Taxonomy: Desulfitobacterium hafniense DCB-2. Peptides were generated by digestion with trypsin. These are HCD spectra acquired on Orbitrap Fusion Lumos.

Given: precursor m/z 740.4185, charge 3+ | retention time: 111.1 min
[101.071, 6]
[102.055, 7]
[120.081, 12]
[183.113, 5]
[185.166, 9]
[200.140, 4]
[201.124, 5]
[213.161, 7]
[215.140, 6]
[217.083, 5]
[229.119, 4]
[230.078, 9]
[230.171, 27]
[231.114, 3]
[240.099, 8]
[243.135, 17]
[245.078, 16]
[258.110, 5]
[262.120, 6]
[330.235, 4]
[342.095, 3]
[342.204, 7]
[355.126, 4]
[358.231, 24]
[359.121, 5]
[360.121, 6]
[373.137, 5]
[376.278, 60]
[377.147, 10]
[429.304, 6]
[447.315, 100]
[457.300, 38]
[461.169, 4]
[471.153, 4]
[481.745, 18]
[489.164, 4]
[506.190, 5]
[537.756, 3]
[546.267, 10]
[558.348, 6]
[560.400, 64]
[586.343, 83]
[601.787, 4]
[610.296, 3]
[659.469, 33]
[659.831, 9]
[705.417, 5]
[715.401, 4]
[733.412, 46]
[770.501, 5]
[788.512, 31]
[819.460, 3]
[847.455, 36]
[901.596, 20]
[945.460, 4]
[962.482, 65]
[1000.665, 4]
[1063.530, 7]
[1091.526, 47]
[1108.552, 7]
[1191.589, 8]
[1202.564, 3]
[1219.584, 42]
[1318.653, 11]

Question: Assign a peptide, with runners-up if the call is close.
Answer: (+229.16)-QVEFNDEQVIEVLAK(+229.16)
Confidence in the match: 99%

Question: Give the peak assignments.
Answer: 447.315 y2 | 586.343 b3 | 962.482 b6 | 560.400 y3 | 376.278 y1 | 1091.526 b7 | 733.412 b4 | 1219.584 b8 | 457.300 b2 | 847.455 b5 | 659.469 y4 | 788.512 y5 | 230.171 whole tag | 358.231 b1 | 901.596 y6 | 243.135 internal IE | 245.078 internal DE | 120.081 F immonium | 1318.653 b9 | 377.147 internal FND | 230.078 internal ND | 185.166 internal VI-CO | 240.099 internal EQ-H2O | 1191.589 a8 | 342.204 internal VIE | 102.055 E immonium | 213.161 internal VI | 1063.530 a7 | 215.140 internal IE-CO | 101.071 Q immonium | 558.348 a3 | 429.304 a2 | 262.120 internal FN | 770.501 y5-H2O | 373.137 internal DEQ | 201.124 internal VE-CO | 258.110 internal EQ | 359.121 internal NDE | 217.083 internal DE-CO | 506.190 internal EFND | 705.417 a4 | 330.235 y4++ | 945.460 b6-NH3 | 715.401 b4-H2O | 355.126 internal DEQ-H2O | 229.119 internal VE | 1000.665 y7 | 1202.564 b8-NH3 | 819.460 a5

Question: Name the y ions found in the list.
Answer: y1, y2, y3, y4, y5, y6 and y7.